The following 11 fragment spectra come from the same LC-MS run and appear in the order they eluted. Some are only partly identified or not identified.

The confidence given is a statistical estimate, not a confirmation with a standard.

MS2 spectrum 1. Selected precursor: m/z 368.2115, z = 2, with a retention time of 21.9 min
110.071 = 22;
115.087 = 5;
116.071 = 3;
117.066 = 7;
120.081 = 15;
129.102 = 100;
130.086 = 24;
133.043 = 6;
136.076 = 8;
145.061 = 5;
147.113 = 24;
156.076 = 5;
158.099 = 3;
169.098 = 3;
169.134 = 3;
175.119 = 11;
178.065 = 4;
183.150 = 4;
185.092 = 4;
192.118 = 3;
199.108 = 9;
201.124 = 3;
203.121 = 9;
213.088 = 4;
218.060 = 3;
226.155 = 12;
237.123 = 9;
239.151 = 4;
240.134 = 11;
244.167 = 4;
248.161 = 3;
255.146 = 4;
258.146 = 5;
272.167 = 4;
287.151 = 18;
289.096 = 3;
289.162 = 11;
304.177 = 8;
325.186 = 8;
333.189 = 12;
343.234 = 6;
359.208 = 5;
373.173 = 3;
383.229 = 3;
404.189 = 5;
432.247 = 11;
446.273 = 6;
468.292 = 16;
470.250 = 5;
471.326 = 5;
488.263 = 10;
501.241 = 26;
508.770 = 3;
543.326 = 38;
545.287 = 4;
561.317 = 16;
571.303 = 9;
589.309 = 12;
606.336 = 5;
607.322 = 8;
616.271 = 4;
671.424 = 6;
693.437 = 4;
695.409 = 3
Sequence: no reliable match
Precursor neutral mass: 734.408 Da

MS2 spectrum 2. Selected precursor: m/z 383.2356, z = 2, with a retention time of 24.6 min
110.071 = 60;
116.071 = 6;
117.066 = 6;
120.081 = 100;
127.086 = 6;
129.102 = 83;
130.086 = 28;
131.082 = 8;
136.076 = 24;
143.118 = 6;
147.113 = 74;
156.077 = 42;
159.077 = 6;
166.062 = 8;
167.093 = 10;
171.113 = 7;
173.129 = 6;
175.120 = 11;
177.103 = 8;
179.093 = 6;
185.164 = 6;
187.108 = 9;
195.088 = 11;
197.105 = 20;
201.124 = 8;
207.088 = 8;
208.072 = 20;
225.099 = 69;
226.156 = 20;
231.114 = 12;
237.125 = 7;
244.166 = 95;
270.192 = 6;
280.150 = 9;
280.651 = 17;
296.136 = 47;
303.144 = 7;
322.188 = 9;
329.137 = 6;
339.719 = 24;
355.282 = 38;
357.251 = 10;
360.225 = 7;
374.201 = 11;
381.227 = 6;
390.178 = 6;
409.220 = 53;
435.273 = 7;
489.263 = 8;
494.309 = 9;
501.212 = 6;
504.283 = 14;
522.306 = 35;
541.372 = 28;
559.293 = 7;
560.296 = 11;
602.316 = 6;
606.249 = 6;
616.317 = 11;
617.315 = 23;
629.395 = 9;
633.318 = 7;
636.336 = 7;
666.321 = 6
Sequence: SAHILPK
Confidence in the match: fairly high, 85%
Molecular formula: C35H60N10O9
Error: +2.8 ppm
Matched intensity: 46%
Precursor neutral mass: 764.457 Da
Residues whose order the peaks leave open: none
Assignments:
- imm. H, 110.071
- y1-H2O, 129.102
- y1-NH3, 130.086
- a2, 131.082
- y1, 147.113
- b2, 159.077
- y2-H2O, 226.156
- y2, 244.166
- b3, 296.136
- int AHI, 322.188
- y6²⁺, 339.719
- y3, 357.251
- a4, 381.227
- b4, 409.220
- int AHIL, 435.273
- a5, 494.309
- b5, 522.306

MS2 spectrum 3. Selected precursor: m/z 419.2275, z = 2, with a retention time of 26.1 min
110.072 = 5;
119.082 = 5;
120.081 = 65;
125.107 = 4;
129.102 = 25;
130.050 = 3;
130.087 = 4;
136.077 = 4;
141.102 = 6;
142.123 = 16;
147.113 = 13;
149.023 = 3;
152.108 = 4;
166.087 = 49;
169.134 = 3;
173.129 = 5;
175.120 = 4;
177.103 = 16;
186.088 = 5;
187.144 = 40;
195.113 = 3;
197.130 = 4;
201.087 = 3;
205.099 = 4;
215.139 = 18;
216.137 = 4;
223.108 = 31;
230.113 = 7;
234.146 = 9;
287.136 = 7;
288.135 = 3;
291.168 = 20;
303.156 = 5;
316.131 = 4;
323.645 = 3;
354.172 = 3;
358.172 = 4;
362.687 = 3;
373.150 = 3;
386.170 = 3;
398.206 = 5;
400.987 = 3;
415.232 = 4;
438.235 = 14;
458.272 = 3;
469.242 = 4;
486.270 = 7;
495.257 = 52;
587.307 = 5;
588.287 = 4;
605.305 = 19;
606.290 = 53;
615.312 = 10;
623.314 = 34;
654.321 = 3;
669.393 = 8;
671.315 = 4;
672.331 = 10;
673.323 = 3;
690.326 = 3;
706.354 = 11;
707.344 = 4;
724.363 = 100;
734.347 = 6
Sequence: ITQGFGSK
Confidence in the match: high, 99%
Molecular formula: C37H60N10O12
Error: +1.5 ppm
Matched intensity: 69%
Precursor neutral mass: 836.440 Da
Residues whose order the peaks leave open: none
Assignments:
- imm. F, 120.081
- y1-H2O, 129.102
- y1-NH3, 130.087
- y1, 147.113
- int GF-CO, 177.103
- int QG, 186.088
- a2, 187.144
- b2-H2O, 197.130
- int GF, 205.099
- b2, 215.139
- y2-H2O, 216.137
- int TQ, 230.113
- y2, 234.146
- int TQG, 287.136
- y3, 291.168
- y6-H2O²⁺, 303.156
- y7-NH3²⁺, 354.172
- y7²⁺, 362.687
- y4, 438.235
- y5, 495.257
- y6-H2O, 605.305
- y6-NH3, 606.290
- y6, 623.314
- b7-H2O, 673.323
- y7-H2O, 706.354
- y7-NH3, 707.344
- y7, 724.363

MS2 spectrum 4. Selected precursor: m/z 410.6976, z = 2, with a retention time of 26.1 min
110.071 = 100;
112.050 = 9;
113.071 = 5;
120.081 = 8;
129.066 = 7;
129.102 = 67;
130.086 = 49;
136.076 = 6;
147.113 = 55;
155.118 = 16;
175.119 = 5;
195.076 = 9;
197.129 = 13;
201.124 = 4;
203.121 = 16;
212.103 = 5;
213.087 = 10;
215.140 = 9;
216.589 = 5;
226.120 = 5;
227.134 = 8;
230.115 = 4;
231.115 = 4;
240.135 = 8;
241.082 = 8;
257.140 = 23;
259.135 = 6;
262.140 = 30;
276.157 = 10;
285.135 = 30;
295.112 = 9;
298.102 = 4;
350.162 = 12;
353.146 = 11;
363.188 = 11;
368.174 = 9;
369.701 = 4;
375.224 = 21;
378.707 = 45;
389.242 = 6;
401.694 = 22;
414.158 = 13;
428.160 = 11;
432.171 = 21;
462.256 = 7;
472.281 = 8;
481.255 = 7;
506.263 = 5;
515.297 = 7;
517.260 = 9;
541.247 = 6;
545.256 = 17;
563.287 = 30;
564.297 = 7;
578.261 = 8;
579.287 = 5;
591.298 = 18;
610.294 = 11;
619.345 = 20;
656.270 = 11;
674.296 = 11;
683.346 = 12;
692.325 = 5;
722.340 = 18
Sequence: QEGMLDK
Confidence in the match: high, 98%
Molecular formula: C33H57N9O13S
Error: +1.2 ppm
Matched intensity: 34%
Precursor neutral mass: 819.381 Da
Residues whose order the peaks leave open: none
Assignments:
- y1-H2O, 129.102
- y1-NH3, 130.086
- y1, 147.113
- a2, 230.115
- b2-NH3, 241.082
- y2, 262.140
- b3-NH3, 298.102
- y3, 375.224
- precursor-H2O²⁺, 401.694
- b4-H2O, 428.160
- y4, 506.263
- b5-H2O, 541.247
- y5, 563.287
- b6-H2O, 656.270
- y6, 692.325

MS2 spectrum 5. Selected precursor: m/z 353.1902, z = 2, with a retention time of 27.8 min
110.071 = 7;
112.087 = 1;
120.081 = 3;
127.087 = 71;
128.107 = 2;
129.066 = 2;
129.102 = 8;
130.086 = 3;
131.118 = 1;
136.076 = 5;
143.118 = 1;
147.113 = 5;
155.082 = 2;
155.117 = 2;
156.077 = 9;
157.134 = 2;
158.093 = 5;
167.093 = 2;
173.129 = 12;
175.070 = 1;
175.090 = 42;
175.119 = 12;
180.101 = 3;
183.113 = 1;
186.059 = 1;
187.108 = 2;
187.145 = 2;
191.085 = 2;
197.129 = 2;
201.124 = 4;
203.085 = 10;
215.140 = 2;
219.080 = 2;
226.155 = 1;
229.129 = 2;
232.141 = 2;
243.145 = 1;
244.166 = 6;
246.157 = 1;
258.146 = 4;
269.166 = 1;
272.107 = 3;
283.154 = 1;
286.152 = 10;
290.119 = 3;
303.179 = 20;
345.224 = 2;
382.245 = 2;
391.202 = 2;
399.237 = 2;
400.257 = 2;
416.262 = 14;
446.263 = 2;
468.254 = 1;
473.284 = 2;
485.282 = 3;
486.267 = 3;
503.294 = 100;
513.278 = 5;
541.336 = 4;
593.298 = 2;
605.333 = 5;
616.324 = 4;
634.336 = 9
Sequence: AMSIGAR
Confidence in the match: fairly high, 95%
Molecular formula: C28H52N10O9S
Error: +2.7 ppm
Matched intensity: 60%
Precursor neutral mass: 704.366 Da
Residues whose order the peaks leave open: none
Assignments:
- imm. R-NH3, 112.087
- int GA, 129.066
- y1-NH3, 158.093
- int SI-CO, 173.129
- a2, 175.090
- y1, 175.119
- int SI-H2O, 183.113
- int MS-CO, 191.085
- int SI, 201.124
- b2, 203.085
- int MS, 219.080
- y2-NH3, 229.129
- y5-H2O²⁺, 243.145
- y2, 246.157
- int SIG, 258.146
- b3-H2O, 272.107
- y3-NH3, 286.152
- b3, 290.119
- y3, 303.179
- y4-NH3, 399.237
- y4, 416.262
- y5-H2O, 485.282
- y5-NH3, 486.267
- y5, 503.294
- y6-H2O, 616.324
- y6, 634.336

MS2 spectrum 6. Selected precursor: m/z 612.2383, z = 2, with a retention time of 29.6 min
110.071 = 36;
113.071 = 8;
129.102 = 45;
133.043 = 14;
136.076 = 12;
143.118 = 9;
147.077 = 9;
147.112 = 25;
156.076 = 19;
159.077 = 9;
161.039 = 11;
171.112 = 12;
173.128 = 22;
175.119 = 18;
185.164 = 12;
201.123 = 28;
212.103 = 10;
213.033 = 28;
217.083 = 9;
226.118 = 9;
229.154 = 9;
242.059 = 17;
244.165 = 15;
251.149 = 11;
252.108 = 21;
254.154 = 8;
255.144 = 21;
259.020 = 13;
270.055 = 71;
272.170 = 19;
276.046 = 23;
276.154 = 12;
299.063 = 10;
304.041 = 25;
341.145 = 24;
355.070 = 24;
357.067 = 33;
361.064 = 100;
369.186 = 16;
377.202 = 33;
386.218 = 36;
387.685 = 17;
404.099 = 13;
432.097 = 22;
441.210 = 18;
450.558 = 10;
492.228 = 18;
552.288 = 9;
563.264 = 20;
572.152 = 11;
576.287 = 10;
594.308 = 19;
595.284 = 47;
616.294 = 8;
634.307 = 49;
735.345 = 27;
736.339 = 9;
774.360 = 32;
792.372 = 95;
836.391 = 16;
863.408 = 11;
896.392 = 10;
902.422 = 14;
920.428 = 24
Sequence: no confident match
Precursor neutral mass: 1222.462 Da

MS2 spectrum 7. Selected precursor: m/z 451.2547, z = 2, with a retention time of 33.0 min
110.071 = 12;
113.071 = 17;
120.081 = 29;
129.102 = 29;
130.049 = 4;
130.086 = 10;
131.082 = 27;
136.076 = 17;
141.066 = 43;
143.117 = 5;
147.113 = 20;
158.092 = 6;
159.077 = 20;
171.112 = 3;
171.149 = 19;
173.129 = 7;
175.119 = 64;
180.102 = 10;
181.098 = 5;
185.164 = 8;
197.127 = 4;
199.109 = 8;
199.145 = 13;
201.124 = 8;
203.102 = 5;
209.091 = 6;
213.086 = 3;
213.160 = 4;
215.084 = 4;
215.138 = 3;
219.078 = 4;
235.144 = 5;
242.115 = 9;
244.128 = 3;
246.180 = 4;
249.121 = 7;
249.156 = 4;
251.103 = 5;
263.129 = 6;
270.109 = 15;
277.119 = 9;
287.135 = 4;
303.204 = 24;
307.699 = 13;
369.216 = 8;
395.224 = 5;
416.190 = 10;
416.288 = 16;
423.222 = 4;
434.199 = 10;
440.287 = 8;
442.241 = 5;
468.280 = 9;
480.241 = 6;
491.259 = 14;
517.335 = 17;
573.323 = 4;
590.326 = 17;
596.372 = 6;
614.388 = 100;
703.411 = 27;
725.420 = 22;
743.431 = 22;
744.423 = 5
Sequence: unknown
Precursor neutral mass: 900.495 Da

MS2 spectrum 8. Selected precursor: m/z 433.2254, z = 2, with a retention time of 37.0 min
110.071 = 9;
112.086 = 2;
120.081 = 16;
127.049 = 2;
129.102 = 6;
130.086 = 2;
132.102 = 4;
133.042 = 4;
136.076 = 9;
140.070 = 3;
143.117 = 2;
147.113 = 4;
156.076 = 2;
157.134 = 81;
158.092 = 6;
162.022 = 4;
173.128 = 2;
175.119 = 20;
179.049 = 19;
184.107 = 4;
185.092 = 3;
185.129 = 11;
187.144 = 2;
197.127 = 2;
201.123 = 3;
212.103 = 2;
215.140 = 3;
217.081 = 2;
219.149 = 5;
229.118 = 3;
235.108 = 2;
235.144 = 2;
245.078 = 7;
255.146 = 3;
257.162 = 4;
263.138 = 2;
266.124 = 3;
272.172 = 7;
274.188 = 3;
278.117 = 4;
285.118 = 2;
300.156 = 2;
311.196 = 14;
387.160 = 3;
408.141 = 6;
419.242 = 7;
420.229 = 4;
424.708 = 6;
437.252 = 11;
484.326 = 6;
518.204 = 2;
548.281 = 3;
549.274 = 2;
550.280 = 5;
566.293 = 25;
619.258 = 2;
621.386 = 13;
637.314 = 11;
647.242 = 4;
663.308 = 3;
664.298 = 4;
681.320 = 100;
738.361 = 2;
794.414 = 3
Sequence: AIDEYVR
Confidence in the match: fairly high, 95%
Molecular formula: C38H60N10O13
Error: +2.4 ppm
Matched intensity: 63%
Precursor neutral mass: 864.436 Da
Residues whose order the peaks leave open: A1-I2
Assignments:
- imm. R-NH3, 112.086
- imm. Y, 136.076
- a2, 157.134
- y1-NH3, 158.092
- y1, 175.119
- b2, 185.129
- int ID-CO, 201.123
- int DE-CO, 217.081
- int ID, 229.118
- int YV-CO, 235.144
- int DE, 245.078
- y2-NH3, 257.162
- int YV, 263.138
- y2, 274.188
- b3, 300.156
- int DEY, 408.141
- y3-H2O, 419.242
- y3-NH3, 420.229
- precursor-NH3²⁺, 424.708
- y3, 437.252
- y4-H2O, 548.281
- y4, 566.293
- y5-H2O, 663.308
- y5-NH3, 664.298
- y5, 681.320

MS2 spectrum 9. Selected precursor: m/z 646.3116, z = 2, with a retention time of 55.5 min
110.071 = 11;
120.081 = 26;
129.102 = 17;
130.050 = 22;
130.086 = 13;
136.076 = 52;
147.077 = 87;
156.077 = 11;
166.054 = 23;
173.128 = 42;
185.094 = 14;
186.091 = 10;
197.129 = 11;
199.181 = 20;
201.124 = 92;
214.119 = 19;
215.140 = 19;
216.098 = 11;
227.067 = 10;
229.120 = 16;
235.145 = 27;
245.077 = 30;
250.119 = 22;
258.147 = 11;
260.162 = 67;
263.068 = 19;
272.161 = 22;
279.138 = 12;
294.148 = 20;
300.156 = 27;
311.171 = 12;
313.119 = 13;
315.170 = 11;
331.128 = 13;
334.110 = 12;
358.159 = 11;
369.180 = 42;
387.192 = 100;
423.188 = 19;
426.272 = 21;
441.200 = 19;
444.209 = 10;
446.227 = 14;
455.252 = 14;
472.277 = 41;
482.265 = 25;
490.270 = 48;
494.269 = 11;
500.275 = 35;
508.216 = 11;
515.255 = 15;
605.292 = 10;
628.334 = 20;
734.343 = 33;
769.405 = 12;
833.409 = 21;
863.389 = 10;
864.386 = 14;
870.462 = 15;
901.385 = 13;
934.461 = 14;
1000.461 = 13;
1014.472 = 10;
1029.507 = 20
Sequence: EDLTVEDPVM[Oxidation]K
Confidence in the match: fairly high, 95%
Molecular formula: C54H90N12O22S
Error: +5.7 ppm
Matched intensity: 20%
Precursor neutral mass: 1290.609 Da
Residues whose order the peaks leave open: E1-D2, P8-V9, M10-K11
Assignments:
- y1-H2O, 129.102
- y1-NH3, 130.086
- b2-H2O, 227.067
- b2, 245.077
- y2, 294.148
- b3, 358.159
- y4-CH4SO, 426.272
- b4-H2O, 441.200
- y4, 490.270
- y5, 605.292
- y6, 734.343
- y7-CH4SO, 769.405
- y7, 833.409
- y8-CH4SO, 870.462
- y8, 934.461

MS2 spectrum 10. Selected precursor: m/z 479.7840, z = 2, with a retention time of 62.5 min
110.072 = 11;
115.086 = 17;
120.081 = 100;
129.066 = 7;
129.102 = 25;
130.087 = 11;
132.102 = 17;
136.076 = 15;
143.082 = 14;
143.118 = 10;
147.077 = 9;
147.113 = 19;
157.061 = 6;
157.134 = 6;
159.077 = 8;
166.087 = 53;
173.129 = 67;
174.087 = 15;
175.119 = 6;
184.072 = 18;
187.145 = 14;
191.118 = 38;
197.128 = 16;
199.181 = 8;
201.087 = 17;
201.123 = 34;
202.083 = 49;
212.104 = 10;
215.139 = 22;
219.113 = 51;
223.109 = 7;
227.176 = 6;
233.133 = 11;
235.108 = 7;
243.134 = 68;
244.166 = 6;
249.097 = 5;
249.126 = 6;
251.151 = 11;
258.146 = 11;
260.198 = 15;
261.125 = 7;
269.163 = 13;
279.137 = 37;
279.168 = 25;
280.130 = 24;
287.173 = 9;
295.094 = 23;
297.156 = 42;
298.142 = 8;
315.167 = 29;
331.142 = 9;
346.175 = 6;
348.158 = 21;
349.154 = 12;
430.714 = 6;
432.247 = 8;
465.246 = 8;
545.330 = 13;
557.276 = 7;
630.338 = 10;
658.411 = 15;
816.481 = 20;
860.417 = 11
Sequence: AASALLGDIK
Confidence in the match: fairly high, 90%
Molecular formula: C42H75N11O14
Error: +4.1 ppm
Matched intensity: 14%
Precursor neutral mass: 957.553 Da
Residues whose order the peaks leave open: S3-A4, G7-D8
Assignments:
- a2, 115.086
- y1-H2O, 129.102
- y1-NH3, 130.087
- b2, 143.082
- y1, 147.113
- b3-H2O, 212.104
- y2, 260.198
- y4, 432.247
- y5, 545.330
- y6, 658.411
- y8, 816.481

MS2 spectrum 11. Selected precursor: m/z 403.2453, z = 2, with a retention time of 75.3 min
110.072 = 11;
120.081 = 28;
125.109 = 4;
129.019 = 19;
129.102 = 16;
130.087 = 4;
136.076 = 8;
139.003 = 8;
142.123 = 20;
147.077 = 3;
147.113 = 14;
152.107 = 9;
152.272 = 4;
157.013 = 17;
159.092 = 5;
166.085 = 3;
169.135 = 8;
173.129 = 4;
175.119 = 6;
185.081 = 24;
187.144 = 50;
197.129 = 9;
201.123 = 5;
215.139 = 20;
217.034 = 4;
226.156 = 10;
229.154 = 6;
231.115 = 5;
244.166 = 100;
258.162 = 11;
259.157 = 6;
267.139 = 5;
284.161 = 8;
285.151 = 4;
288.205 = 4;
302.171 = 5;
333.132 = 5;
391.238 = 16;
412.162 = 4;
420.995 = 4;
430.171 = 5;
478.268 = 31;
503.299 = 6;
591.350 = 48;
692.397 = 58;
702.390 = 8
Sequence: LTISFPK
Confidence in the match: fairly high, 95%
Molecular formula: C39H64N8O10
Error: +1.9 ppm
Matched intensity: 65%
Precursor neutral mass: 804.476 Da
Residues whose order the peaks leave open: none
Assignments:
- imm. F, 120.081
- y1-H2O, 129.102
- y1-NH3, 130.087
- y1, 147.113
- int IS-CO, 173.129
- a2, 187.144
- b2-H2O, 197.129
- int IS, 201.123
- b2, 215.139
- y2-H2O, 226.156
- y2, 244.166
- int TIS-H2O, 284.161
- int TIS, 302.171
- y3, 391.238
- y4, 478.268
- y5, 591.350
- y6, 692.397

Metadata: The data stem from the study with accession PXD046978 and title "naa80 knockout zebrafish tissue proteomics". The sample was sourced from Danio rerio. Zebrafish carrying CRISPR knockout alleles of naa80, the actin N-terminal acetyltransferase, were used to test whether Naa80 acetylates actins in vivo. Skeletal muscle, heart and gut from wild-type, heterozygous and homozygous (two allele) adult fish were analysed by shotgun proteomics to read actin N-terminal acetylation status. Recorded for this sample: material: gut; genotype: wild type. The protease used was trypsin. Measured on Orbitrap Exploris 480 (HCD).